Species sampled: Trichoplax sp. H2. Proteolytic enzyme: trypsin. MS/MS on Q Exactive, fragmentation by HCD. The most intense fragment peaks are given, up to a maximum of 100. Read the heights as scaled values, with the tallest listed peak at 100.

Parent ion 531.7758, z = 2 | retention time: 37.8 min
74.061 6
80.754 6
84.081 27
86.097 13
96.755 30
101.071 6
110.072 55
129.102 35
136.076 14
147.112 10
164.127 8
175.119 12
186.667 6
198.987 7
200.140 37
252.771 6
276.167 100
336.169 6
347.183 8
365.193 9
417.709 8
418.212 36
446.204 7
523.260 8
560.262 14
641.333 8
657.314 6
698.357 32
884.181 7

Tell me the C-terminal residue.
That is arginine (R).

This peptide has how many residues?
Its length is 9 residues.

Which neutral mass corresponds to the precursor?
1061.537 Da, the result of (m/z minus 1.00728) times 2.

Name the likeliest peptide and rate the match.
NLHGLHDTR
Reliability: near certain, 99%
Alternatives: none close

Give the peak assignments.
[(276.167, "y2"), (110.072, "immonium H"), (200.140, "a2"), (418.212, "y7++"), (698.357, "y6"), (86.097, "immonium L/I"), (175.119, "y1"), (365.193, "b3"), (347.183, "b3-H2O"), (641.333, "y5"), (523.260, "prec-NH3++"), (74.061, "immonium T")]

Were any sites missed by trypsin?
Zero.

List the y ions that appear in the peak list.
y1, y2, y5, y6 and y7.